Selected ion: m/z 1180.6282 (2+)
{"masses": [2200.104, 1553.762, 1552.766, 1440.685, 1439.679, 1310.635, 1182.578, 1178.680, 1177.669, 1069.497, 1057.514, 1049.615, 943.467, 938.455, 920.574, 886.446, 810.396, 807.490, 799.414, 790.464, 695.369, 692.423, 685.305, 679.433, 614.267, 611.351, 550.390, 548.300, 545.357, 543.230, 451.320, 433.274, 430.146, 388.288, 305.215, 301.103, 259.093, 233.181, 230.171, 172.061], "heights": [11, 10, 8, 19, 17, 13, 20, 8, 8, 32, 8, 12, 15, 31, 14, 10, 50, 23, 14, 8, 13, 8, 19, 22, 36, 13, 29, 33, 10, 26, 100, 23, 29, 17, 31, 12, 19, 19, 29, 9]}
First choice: (tmtpro)-QDFDQMLQEIQEVK(tmtpro) selected as M+1 (prob. 90%)
Modified residues: a TMTpro tag on the N-terminus and a TMTpro tag on K14 | Intensity explained: 63% | Bonds covered: 13 of 13 | Protein: Proton-coupled zinc antiporter SLC30A9, mitochondrial (SLC30A9, Q6PML9) | Position in protein: 509-522 | Taxon: Homo sapiens | Measured neutral mass: 2359.242 Da (M+1 peak) | Order taken from the database: none
Fragment annotation: y1 = 451.32, y2 = 550.39, y3 = 679.43, y4 = 807.49, y5 = 920.57, y6 = 1049.62, y7 = 1177.67, b1 = 433.27, b2 = 548.30, b3 = 695.37, b4 = 810.40, b5 = 938.46, b6 = 1069.50, b7 = 1182.58, b8 = 1310.64, b9 = 1439.68, b10 = 1552.77, y4-17 = 790.46, cleaved tag = 305.22, y7 13C = 1178.68, b9 13C = 1440.69, b10 13C = 1553.76

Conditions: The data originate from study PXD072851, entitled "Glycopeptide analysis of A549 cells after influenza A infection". Sample conditions: organism: Homo sapiens; influenza A virus; strain: A549; material: cells; fraction: F13. enzyme=trypsin. Fragmentation | HCD.